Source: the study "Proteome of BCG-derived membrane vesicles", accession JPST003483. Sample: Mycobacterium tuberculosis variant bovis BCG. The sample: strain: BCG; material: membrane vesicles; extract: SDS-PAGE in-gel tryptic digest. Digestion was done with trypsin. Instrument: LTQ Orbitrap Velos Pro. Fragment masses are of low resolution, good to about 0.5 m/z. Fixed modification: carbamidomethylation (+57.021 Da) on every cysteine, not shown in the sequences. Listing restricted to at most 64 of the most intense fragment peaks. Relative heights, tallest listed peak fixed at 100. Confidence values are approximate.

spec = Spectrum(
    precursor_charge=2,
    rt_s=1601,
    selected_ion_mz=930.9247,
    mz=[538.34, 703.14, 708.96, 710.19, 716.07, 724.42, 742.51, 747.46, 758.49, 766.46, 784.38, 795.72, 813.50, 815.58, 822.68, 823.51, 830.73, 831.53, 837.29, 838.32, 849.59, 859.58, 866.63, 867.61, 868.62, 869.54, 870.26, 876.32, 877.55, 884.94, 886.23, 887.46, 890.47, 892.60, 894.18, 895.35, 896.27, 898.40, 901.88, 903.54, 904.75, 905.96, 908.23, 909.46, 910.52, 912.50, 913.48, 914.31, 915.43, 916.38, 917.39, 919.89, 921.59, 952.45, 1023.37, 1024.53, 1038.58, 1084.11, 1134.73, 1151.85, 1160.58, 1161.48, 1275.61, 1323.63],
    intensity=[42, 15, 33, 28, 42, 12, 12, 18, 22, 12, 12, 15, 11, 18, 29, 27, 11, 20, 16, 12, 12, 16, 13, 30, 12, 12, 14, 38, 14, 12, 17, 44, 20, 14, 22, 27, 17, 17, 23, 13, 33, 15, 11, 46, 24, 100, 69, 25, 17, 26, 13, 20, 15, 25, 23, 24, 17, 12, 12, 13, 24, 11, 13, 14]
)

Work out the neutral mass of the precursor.
Multiplying (m/z − 1.00728) by 2 gives a neutral mass of 1859.835 Da.

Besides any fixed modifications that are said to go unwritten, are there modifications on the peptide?
No modification to report.

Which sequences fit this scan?
SLQQEDHAELGDYEAR (secure)

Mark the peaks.
538.34,y4
887.46,y15^2+
909.46,b8
910.52,b8 isotope
952.45,y8
1023.37,y9
1038.58,b9
1160.58,y10
1161.48,y10 isotope
1275.61,y11
1323.63,b12

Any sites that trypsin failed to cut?
No, none.